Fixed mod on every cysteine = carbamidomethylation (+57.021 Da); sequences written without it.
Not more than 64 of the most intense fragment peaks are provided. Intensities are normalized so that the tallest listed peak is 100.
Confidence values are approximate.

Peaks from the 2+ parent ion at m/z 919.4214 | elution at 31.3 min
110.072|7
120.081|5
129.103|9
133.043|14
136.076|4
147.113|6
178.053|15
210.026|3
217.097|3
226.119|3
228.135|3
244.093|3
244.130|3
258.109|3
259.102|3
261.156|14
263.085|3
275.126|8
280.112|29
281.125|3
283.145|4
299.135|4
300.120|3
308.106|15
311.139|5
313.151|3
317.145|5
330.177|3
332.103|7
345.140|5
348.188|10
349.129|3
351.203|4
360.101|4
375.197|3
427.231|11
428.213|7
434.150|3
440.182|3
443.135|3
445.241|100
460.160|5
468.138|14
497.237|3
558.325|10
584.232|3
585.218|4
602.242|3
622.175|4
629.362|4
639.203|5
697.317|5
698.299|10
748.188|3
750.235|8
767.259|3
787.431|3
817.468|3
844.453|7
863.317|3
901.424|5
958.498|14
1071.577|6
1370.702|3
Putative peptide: CFCGNQINGGTALPSNK (confident)
PTMs: only the fixed ones
Theoretical neutral mass: 1836.8247 Da
Mass error: +1.9 ppm
Explained intensity: 71%
Bonds covered: 13 of 16
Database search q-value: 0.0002
Organism: Macrostomum lignano
Observed mass: 1836.828 Da
Matched peaks:
mz,ion
120.081,imm(F)
129.103,y1-H2O
133.043,a1
147.113,y1
228.135,internal IN
244.130,y2-NH3
261.156,y2
280.112,a2
281.125,internal PSN-H2O
299.135,internal PSN
308.106,b2
330.177,y3-H2O
332.103,internal CGN
348.188,y3
427.231,y4-H2O
428.213,y4-NH3
445.241,y4
460.160,internal CGNQ
468.138,b3
558.325,y5
622.175,b5-NH3
629.362,y6
639.203,b5
750.235,b6-NH3
767.259,b6
787.431,y8
844.453,y9
863.317,b7-NH3
958.498,y10
1071.577,y11
1370.702,y14

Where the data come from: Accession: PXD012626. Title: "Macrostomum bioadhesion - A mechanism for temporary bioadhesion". This one is from Macrostomum lignano. Experimental condition: strain: DV1; material: tail tissue; extract: deglycosylated. Digestion: trypsin. Instrument: Q Exactive, HCD.